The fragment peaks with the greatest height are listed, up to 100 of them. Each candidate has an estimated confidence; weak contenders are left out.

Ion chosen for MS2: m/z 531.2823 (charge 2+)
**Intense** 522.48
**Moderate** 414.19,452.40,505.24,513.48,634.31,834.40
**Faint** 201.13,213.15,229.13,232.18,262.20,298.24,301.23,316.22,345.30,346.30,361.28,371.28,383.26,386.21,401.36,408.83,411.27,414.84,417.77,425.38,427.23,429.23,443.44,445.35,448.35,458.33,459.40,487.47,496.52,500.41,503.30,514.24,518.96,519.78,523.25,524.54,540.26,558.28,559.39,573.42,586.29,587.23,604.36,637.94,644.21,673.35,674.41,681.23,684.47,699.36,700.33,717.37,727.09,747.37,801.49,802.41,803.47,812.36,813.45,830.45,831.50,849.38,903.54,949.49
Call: SATENTILGR
P(correct): 99%
Modified residues: none
Share of listed intensity explained: 38%
Measured neutral mass: 1060.550 Da
Order not shown by the fragments: S1-A2, T3-E4, N5-T6, G9-R10
Peak annotations:
522.48,parent-H2O 2+
452.40,y8 2+
345.30,y3
673.35,y6
830.45,b8
458.33,y4
903.54,y8
812.36,b8-H2O
674.41,y6 isotope
831.50,b8 isotope

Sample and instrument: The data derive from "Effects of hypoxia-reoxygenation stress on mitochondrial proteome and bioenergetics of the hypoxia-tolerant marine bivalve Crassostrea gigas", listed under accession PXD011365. The sample derives from Magallana gigas. Conditions of this sample: material: gill mitochondria; extract: phosphoprotein-enriched mitochondrial proteins. Protein digestion was performed with trypsin. The fragment scans are low resolution (about ±0.5 m/z).